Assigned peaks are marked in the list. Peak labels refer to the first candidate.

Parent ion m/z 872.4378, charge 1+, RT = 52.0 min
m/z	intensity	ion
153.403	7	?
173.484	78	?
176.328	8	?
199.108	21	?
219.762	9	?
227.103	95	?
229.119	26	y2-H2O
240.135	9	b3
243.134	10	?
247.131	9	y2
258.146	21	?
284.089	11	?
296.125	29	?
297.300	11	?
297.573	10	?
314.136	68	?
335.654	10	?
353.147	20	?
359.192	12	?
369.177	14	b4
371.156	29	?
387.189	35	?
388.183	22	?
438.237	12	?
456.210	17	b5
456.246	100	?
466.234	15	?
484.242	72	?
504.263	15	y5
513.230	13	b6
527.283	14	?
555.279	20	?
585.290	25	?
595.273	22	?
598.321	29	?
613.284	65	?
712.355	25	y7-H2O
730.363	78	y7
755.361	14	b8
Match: AAPESGLEV [very strong, 99%]
Formula: C37H61N9O15
Theoretical neutral mass: 871.4287 Da
Intensity explained: 20%
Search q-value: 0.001
Protein's organism: Homo sapiens

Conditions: The sample analysed here came from Homo sapiens. The peptides were measured without protease digestion. The mass spectrometer used for acquisition was Orbitrap Fusion.